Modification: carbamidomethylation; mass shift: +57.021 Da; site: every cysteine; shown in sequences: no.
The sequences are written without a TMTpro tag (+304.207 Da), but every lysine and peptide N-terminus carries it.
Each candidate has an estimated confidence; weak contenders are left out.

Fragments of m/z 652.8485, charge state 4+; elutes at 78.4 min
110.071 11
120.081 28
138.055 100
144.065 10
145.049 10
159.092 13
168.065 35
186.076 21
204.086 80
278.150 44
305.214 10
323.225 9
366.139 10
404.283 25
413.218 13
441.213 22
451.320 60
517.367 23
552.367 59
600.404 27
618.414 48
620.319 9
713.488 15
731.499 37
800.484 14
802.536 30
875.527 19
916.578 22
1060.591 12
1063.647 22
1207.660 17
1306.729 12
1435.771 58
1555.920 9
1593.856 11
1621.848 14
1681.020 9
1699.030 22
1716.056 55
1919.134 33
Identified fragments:
451.320 y1
552.367 y2
800.484 y4
404.283 b1
517.367 b2
618.414 b3
731.499 b4
802.536 b5
916.578 b6
1063.647 b7
600.404 b3-H2O
713.488 b4-H2O
138.055 HexNAc fragment oxonium
144.065 HexNAc fragment oxonium
168.065 HexNAc-2H2O oxonium
186.076 HexNAc-H2O oxonium
204.086 HexNAc oxonium
366.139 HexHexNAc oxonium
1716.056 Y0
1919.134 Y1
120.081 Imm-F
305.214 intact tag
Top hit: VLTLAN(HexNAc2Hex3)FTTK
Match confidence: strong
Alternative assignments: none
Chemical formula: C101[13C]14H192N16[15N]4O46
Monoisotopic mass: 2607.3651 Da
Precursor error: -0.1 ppm
Intensity explained: 71%
Source protein: Thy-1 membrane glycoprotein (Thy1, P01830)
Taxon: Rattus norvegicus
Residues the ladder does not order: none

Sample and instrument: This one is from Rattus norvegicus. Recorded for this sample: material: hippocampus; time: aged (70 weeks old at start); tmt mix: ethanol gavage and water gavage rats; fraction: 20. The digesting enzyme was trypsin. Measurements were performed with Q Exactive HF as the instrument.